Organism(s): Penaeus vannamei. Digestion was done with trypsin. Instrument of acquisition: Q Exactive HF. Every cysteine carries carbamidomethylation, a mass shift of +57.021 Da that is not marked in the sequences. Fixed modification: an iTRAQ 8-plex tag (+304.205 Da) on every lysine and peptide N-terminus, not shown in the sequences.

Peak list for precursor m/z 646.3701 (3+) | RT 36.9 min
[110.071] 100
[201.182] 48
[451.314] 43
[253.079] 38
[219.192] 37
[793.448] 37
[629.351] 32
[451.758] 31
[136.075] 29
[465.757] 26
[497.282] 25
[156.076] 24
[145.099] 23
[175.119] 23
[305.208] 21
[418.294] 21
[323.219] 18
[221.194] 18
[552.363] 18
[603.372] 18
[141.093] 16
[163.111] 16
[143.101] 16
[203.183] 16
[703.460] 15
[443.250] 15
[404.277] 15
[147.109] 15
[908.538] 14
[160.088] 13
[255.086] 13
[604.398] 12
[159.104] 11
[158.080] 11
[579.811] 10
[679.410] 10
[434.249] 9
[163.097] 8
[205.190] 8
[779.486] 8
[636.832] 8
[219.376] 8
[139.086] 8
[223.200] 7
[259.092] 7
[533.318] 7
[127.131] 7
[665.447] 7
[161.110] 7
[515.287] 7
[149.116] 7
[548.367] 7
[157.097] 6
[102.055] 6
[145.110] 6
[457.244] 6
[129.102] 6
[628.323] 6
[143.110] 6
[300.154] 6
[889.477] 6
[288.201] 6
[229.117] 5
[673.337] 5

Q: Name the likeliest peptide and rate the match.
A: {"LFNNHVENLTK": "99%"}

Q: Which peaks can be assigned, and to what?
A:
- Imm-H, 110.071
- y1, 451.314
- b4, 793.448
- b5++, 465.757
- b1, 418.294
- y2, 552.363
- y5, 908.538
- b7++, 579.811
- b3, 679.410
- y4, 779.486
- b8++, 636.832
- y3, 665.447
- b6++, 515.287
- Imm-E, 102.055
- b5-NH3++, 457.244
- b8-NH3++, 628.323

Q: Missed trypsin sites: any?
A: Count: 0.

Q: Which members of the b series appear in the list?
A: b1, b3, b4, b5, b6, b7 and b8.

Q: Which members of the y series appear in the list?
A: y1, y2, y3, y4 and y5.

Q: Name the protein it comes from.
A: Transcription elongation regulator 1 (C7M84_004076, A0A3R7SVL1), residues 191 to 201.